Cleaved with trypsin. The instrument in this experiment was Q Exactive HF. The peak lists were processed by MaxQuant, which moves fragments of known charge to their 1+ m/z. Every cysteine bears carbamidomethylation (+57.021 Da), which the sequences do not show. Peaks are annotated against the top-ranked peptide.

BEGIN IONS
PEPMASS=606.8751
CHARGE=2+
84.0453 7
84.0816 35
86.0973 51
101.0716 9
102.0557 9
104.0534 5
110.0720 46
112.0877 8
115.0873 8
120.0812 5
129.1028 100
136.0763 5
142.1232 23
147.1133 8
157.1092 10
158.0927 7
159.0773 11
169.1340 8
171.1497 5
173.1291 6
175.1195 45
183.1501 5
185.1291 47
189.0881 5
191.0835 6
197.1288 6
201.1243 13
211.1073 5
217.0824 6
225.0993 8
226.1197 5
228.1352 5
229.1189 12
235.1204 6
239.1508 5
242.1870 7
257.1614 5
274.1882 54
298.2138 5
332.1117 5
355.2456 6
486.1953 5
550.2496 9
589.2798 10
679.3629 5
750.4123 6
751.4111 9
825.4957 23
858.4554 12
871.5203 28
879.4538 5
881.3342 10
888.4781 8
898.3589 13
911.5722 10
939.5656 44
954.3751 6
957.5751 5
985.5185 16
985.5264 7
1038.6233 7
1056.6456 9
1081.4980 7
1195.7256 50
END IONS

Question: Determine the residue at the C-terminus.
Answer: R = arginine.

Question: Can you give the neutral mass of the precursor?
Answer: It is 1211.736 Da, since (m/z − 1.00728) × 2 gives that value.

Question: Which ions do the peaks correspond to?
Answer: {"274.1882": "y2", "86.0973": "immonium L/I", "175.1195": "y1", "939.5656": "b8", "157.1092": "y1-H2O", "911.5722": "a8", "102.0557": "immonium E", "101.0716": "immonium Q", "1056.6456": "y9", "112.0877": "immonium R-NH3", "84.0453": "immonium E-H2O", "158.0927": "y1-NH3", "355.2456": "b3", "257.1614": "y2-NH3", "239.1508": "b2-NH3", "957.5751": "y8"}

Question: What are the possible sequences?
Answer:
#1 RVVQLLTEVR (0.99)

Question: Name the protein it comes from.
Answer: Diaminopimelate decarboxylase (lysA1, A0ABY3Z065), residues 254 to 263.

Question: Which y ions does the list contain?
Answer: y1, y2, y8 and y9.

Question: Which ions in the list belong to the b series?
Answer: b3 and b8.